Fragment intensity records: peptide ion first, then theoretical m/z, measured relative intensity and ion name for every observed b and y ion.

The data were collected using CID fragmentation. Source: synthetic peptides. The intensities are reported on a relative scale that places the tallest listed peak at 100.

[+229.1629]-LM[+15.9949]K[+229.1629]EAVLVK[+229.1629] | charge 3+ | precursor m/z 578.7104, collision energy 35
(376.28, 40) (y1)
(475.34, 60) (y2)
(488.80, 60) (b4++)
(524.32, 100) (b5++)
(588.43, 60) (y3)
(630.39, 60) (b7++)
(679.93, 20) (b8++)
(687.50, 40) (y4)
(696.44, 20) (y8++)
(758.53, 80) (y5)

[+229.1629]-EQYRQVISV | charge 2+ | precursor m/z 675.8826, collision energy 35
(205.12, 3) (y2)
(318.20, 2) (y3)
(359.21, 12) (b1)
(403.72, 17) (b4++)
(467.75, 18) (b5++)
(487.27, 12) (b2)
(517.29, 45) (b6++)
(573.83, 100) (b7++)
(617.34, 63) (b8++)
(650.33, 8) (b3)
(701.43, 4) (y6)
(806.44, 8) (b4)
(864.49, 8) (y7)
(934.49, 2) (b5)
(992.55, 14) (y8)
(1033.56, 8) (b6)
(1146.65, 8) (b7)

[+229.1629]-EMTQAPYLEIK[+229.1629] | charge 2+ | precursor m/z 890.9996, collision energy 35
(359.21, 14) (b1)
(376.28, 21) (y1)
(489.36, 28) (y2)
(490.25, 18) (b2)
(591.30, 15) (b3)
(618.40, 17) (y3)
(719.36, 50) (b4)
(731.49, 10) (y4)
(790.40, 86) (b5)
(894.55, 2) (y5)
(991.60, 100) (y6)
(1050.51, 10) (b7)
(1062.64, 33) (y7)
(1163.60, 12) (b8)
(1190.70, 10) (y8)
(1291.75, 17) (y9)
(1292.64, 32) (b9)
(1405.72, 15) (b10)
(1422.79, 13) (y10)

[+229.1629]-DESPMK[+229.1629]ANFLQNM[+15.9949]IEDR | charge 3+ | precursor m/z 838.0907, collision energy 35
(290.15, 17) (y2)
(345.20, 17) (b1)
(474.24, 33) (b2)
(573.82, 33) (b6++)
(609.33, 33) (b7++)
(666.36, 50) (b8++)
(739.89, 50) (b9++)
(793.35, 33) (y6)
(796.43, 67) (b10++)
(860.46, 50) (b11++)
(917.48, 50) (b12++)
(976.50, 17) (y14++)
(991.00, 50) (b13++)
(1112.06, 50) (b15++)
(1146.62, 83) (b6)
(1169.58, 100) (b16++)

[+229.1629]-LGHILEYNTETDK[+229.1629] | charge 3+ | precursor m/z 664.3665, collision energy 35
(269.17, 5) (b3++)
(325.71, 19) (b4++)
(343.25, 2) (b1)
(361.20, 1) (y4++)
(376.28, 31) (y1)
(382.26, 20) (b5++)
(400.28, 3) (b2)
(411.72, 1) (y5++)
(446.78, 100) (b6++)
(468.75, 2) (y6++)
(491.30, 37) (y2)
(528.31, 34) (b7++)
(537.33, 26) (b3)
(550.28, 4) (y7++)
(585.33, 56) (b8++)
(592.35, 88) (y3)
(614.80, 5) (y8++)
(635.85, 55) (b9++)
(650.42, 20) (b4)
(671.34, 1) (y9++)
(700.37, 74) (b10++)
(721.39, 49) (y4)
(727.88, 4) (y10++)
(750.90, 32) (b11++)
(763.50, 19) (b5)
(808.41, 27) (b12++)
(822.44, 38) (y5)
(824.92, 3) (y12++)
(892.55, 27) (b6)
(936.48, 22) (y6)
(1055.61, 12) (b7)
(1099.55, 9) (y7)
(1169.65, 5) (b8)
(1228.59, 4) (y8)
(1341.67, 1) (y9)

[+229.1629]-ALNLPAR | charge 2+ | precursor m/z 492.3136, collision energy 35
(175.12, 18) (y1)
(301.21, 19) (b1)
(343.21, 11) (y3)
(414.29, 13) (b2)
(456.29, 9) (y4)
(528.33, 61) (b3)
(570.34, 16) (y5)
(641.42, 100) (b4)
(683.42, 27) (y6)
(738.47, 6) (b5)
(809.51, 39) (b6)

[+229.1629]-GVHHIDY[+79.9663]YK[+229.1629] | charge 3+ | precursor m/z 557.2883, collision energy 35
(262.16, 2) (b3++)
(270.17, 3) (y2++)
(287.19, 5) (b1)
(330.69, 62) (b4++)
(376.28, 22) (y1)
(386.26, 15) (b2)
(387.23, 36) (b5++)
(391.69, 1) (y3++)
(444.75, 58) (b6++)
(449.20, 6) (y4++)
(505.74, 17) (y5++)
(523.32, 100) (b3)
(539.34, 45) (y2)
(566.26, 8) (b7++)
(574.27, 42) (y6++)
(642.80, 3) (y7++)
(647.79, 7) (b8++)
(660.38, 21) (b4)
(773.46, 3) (b5)
(782.37, 31) (y3)
(897.40, 72) (y4)
(1010.48, 16) (y5)

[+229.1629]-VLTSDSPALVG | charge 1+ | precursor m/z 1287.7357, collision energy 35
(442.32, 10) (b2)
(543.37, 14) (b3)
(630.40, 6) (b4)
(745.43, 100) (b5)
(832.46, 47) (b6)
(929.51, 4) (b7)
(1000.55, 24) (b8)
(1113.64, 31) (b9)
(1212.70, 18) (b10)

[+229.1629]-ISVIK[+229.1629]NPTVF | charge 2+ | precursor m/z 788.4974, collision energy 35
(343.25, 10) (b1)
(430.29, 8) (b2)
(463.26, 3) (y4)
(500.35, 14) (b5++)
(529.35, 12) (b3)
(557.37, 32) (b6++)
(577.30, 1) (y5)
(605.90, 8) (b7++)
(642.44, 26) (b4)
(656.42, 81) (b8++)
(705.96, 100) (b9++)
(934.56, 13) (y6)
(999.70, 9) (b5)
(1047.64, 13) (y7)
(1113.74, 14) (b6)
(1146.71, 4) (y8)
(1233.74, 18) (y9)

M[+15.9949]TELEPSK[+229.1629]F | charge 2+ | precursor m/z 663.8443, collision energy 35
(249.09, 6) (b2)
(354.22, 1) (y4++)
(378.13, 7) (b3)
(491.22, 11) (b4)
(523.34, 2) (y2)
(581.30, 34) (b8++)
(590.33, 3) (y8++)
(610.38, 2) (y3)
(620.26, 55) (b5)
(707.43, 100) (y4)
(836.47, 22) (y5)
(949.56, 12) (y6)
(1078.60, 3) (y7)

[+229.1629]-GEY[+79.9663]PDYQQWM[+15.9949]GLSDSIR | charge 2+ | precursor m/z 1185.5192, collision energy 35
(375.24, 16) (y3)
(416.23, 11) (b2)
(447.72, 5) (y8++)
(490.26, 9) (y4)
(540.76, 2) (y9++)
(577.29, 11) (y5)
(604.79, 2) (y10++)
(659.26, 21) (b3)
(668.82, 4) (y11++)
(690.38, 7) (y6)
(747.40, 21) (y7)
(750.35, 6) (y12++)
(756.32, 4) (b4)
(807.86, 6) (y13++)
(856.39, 4) (y14++)
(871.34, 100) (b5)
(894.43, 5) (y8)
(977.91, 6) (y15++)
(1034.41, 10) (b6)
(1042.43, 10) (y16++)
(1080.51, 16) (y9)
(1162.47, 36) (b7)
(1208.57, 8) (y10)
(1290.52, 24) (b8)
(1336.63, 10) (y11)
(1476.60, 20) (b9)
(1499.69, 40) (y12)
(1614.72, 2) (y13)
(1623.64, 9) (b10)
(1680.66, 3) (b11)
(1711.77, 13) (y14)
(1793.74, 8) (b12)
(1880.78, 4) (b13)
(1954.80, 2) (y15)
(1995.80, 18) (b14)